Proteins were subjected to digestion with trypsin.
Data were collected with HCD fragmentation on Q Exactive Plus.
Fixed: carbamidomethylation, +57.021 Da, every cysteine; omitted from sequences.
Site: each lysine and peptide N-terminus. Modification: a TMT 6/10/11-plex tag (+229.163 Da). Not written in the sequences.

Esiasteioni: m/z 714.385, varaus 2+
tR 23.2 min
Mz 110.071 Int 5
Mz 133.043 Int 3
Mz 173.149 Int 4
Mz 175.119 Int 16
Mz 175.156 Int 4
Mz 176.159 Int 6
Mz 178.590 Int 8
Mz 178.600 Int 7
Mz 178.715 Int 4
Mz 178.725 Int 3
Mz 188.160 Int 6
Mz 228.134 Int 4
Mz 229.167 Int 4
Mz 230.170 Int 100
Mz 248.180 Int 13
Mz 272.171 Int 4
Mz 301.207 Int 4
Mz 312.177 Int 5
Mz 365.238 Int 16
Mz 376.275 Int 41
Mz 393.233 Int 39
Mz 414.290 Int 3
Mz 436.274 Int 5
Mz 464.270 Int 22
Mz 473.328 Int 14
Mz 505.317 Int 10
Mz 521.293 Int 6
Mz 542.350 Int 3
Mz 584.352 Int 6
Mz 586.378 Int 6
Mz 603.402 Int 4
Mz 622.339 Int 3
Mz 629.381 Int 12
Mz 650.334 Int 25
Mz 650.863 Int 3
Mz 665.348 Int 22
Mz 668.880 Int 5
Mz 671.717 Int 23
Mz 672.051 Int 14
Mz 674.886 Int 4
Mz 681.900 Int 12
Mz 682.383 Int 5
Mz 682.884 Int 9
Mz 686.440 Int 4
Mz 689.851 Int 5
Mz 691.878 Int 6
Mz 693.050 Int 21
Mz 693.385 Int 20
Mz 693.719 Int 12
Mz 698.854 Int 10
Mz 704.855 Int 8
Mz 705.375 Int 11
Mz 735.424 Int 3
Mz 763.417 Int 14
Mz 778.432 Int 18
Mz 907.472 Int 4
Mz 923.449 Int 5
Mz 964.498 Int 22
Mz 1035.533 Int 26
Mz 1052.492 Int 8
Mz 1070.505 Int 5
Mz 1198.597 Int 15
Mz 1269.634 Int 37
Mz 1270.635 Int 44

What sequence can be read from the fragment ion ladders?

The neutral mass is 1426.755 Da for the 2+ precursor at m/z 714.385.

y ladder as read from the C-terminus, with water plus a proton (19.018) as the base:
y1 376.275: +357.257 = K(+229.16)
y2 505.317: +129.042 = E
y3 665.348: +160.031 = C(+57.02)
y4 778.432: +113.084 = L/I
y5 907.472: +129.040 = E
y6 964.498: +57.026 = G
y7 1035.533: +71.035 = A
From the last y ion to the whole peptide (MH+): 392.23 = Y with the terminal +229.16

Start at 1.007 (a proton) and follow the b series from the N-terminus:
b1 393.233: +392.226 = Y with the terminal +229.16
b2 464.270: +71.037 = A
b3 521.293: +57.023 = G
b4 650.334: +129.041 = E
b5 763.417: +113.083 = L/I
b6 923.449: +160.032 = C(+57.02)
b7 1052.492: +129.043 = E
End of the b ladder to MH+ - H2O: 357.26 = K(+229.16)

With a calculated mass of 1426.753 Da, YAGEICEK is the matched peptide. The steps do not tell L from I, so the letters chosen there are not shown by the ladders.

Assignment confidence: confident, 99%
Annotated peaks:
mz,ion
230.170,intact tag
376.275,y1
393.233,b1
1035.533,y7
650.334,b4
964.498,y6
665.348,y3
464.270,b2
778.432,y4
365.238,a1
763.417,b5
705.375,precursor-H2O^2
505.317,y2
1052.492,b7
521.293,b3
923.449,b6
436.274,a2
907.472,y5
133.043,imm. C(cam)
622.339,a4
735.424,a5